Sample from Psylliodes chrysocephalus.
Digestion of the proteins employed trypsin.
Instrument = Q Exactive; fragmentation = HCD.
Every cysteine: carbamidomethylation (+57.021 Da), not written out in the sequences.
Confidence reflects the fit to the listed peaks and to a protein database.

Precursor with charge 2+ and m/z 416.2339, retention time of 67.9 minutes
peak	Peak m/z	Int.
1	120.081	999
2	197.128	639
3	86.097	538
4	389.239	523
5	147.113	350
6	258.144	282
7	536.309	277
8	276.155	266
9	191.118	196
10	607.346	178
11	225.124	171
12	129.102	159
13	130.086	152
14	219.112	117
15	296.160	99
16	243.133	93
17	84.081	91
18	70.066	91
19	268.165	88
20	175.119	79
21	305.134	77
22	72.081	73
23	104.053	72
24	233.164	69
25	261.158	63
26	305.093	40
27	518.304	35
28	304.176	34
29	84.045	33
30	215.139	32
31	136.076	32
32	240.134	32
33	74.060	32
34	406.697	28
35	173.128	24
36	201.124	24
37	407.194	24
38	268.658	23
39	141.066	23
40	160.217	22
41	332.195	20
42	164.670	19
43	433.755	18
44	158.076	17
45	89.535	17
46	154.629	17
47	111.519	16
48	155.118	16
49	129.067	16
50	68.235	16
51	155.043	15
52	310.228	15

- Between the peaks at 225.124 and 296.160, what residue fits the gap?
  A residue mass of 71.037, that of alanine (A), matches the observed gap of 71.036.

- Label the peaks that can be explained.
    147.113 y1 +K
  276.155 y2 +E
  389.239 y3 +L
  536.309 y4 +F
  268.658 y4++
  607.346 y5 +A
  304.176 y5++
  225.124 b2 +(pyro)-QL
  296.160 b3 +A
  129.102 y1-H2O
  130.086 y1-NH3
  258.144 y2-H2O
  84.045 a1
  197.128 a2
  268.165 a3
  191.118 internal AF-CO
  215.139 internal LE-CO
  219.112 internal AF
  233.164 internal FL-CO
  243.133 internal LE
  261.158 internal FL
  332.195 internal LAF
  84.081 K-NH3 immonium
  86.097 L/I immonium
  120.081 F immonium

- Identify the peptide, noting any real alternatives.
  (pyro)-QLAFLEK
Confidence: 99%
Could also be: n/a

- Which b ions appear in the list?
  b2 and b3.

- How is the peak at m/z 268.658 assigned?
  m/z 268.658 is assigned as y4++, that is, the last 4 residues (FLEK), charge 2+.

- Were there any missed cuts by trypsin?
  Zero.